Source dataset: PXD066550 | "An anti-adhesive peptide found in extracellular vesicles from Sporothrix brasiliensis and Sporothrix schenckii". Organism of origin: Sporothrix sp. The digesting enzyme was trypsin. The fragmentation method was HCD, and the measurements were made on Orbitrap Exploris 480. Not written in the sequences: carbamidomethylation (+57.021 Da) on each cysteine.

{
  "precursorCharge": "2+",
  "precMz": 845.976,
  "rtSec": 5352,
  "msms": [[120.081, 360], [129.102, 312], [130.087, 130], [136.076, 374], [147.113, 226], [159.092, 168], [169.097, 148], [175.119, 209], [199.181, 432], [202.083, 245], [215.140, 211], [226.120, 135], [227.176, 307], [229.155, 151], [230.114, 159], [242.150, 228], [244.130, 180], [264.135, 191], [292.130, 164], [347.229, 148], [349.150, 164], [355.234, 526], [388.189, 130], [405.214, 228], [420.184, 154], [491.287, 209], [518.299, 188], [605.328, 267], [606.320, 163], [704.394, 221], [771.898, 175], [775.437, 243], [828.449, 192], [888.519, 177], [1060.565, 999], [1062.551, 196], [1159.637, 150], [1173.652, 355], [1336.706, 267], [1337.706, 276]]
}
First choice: LLQYLGDLAVNGSSIK
Certainty: very high
Calculated mass: 1689.9301 Da; Matched intensity: 66%; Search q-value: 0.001; Neutral mass: 1689.937 Da
Peaks accounted for:
129.102 → y1-18
130.087 → y1-17
136.076 → Y immonium
147.113 → y1
199.181 → a2
227.176 → b2
242.150 → internal LQ
264.135 → internal QY-28
292.130 → internal QY
347.229 → y3
355.234 → b3
405.214 → internal LQY
491.287 → y5
518.299 → b4
605.328 → y6
704.394 → y7
775.437 → y8
888.519 → y9
1060.565 → y11
1173.652 → y12
1336.706 → y13
1337.706 → y13 M+1